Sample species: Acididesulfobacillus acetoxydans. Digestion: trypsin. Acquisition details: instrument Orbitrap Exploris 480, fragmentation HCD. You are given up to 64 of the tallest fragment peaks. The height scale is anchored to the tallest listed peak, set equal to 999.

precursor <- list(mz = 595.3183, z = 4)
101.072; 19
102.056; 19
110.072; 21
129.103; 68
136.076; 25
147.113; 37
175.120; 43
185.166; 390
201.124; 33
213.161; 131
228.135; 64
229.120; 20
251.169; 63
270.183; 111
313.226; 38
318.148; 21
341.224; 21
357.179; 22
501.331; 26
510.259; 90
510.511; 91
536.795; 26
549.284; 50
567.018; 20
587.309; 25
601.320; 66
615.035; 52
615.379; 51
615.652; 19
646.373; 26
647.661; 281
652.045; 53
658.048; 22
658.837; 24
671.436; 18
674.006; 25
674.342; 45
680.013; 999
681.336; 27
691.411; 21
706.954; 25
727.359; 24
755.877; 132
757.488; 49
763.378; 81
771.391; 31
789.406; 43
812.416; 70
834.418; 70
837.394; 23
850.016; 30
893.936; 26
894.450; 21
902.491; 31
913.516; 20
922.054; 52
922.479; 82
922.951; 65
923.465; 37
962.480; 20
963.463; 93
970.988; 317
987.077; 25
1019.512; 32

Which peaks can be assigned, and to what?
  101.07 imm(Q)
  102.06 imm(E)
  110.07 imm(H)
  136.08 imm(Y)
  175.12 y1
  185.17 a2
  213.16 b2
  251.17 y4²⁺
  270.18 b3
  313.23 a4
  318.15 internal PGY
  341.22 b4
  501.33 y4
  536.80 y10²⁺
  601.32 y11²⁺
  647.66 y18³⁺
  658.84 y12²⁺
  680.01 y19³⁺
  727.36 y13²⁺
  755.88 y14²⁺
  812.42 y15²⁺
  893.94 y16²⁺
  962.48 y18-NH3²⁺
  970.99 y18²⁺
  1019.51 y19²⁺

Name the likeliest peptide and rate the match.
LVGAPPGYIGHDEGGQLTDAVRR
ID confidence: 0.99
Probably co-isolated: LNEADVTAAMR (2+), giving b2 228.14, b3 357.18, y5 549.28, y7 763.38, y8 834.42, y9 963.46